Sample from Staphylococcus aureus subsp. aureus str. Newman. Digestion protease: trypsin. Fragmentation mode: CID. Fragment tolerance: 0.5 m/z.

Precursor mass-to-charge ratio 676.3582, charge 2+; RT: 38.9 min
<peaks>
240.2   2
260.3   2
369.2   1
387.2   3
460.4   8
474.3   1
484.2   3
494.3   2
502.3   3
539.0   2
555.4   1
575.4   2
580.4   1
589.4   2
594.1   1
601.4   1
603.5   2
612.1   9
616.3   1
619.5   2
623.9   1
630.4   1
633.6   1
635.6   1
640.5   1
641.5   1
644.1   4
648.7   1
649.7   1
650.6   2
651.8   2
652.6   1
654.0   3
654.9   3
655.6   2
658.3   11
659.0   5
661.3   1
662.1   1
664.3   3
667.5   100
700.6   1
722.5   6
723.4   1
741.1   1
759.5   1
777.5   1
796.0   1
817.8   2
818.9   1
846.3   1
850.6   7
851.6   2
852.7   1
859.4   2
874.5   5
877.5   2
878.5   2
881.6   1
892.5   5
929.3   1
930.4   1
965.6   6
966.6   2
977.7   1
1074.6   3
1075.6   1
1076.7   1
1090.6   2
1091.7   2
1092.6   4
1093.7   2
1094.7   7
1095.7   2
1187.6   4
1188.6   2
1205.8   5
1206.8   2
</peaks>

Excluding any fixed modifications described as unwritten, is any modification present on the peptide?
No, nothing to report.

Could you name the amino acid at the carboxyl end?
K (lysine).

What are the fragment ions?
260.3 (y2), 460.4 (y4), 722.5 (y6), 850.6 (y7), 965.6 (y8), 1094.7 (y9), 612.1 (y10++), 387.2 (b3), 502.3 (b4), 892.5 (b7), 1092.6 (b9), 484.2 (b4-H2O), 874.5 (b7-H2O), 1074.6 (b9-H2O), 1187.6 (b10-H2O), 667.5 (precursor-H2O++), 723.4 (y6 isotope), 851.6 (y7 isotope), 966.6 (y8 isotope), 1093.7 (b9 isotope), 1095.7 (y9 isotope)

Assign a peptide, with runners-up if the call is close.
1. EKEDKFDSIIK, 99%

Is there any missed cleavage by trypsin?
Missed cleavages: 2; C-terminal to K2 and K5.

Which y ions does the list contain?
y2, y4, y6, y7, y8, y9 and y10.

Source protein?
Fumarate hydratase class II (fumC, A0A0H3K979), residues 171 to 181.

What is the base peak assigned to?
At m/z 667.5: precursor-H2O++, corresponding to the whole peptide after loss of water.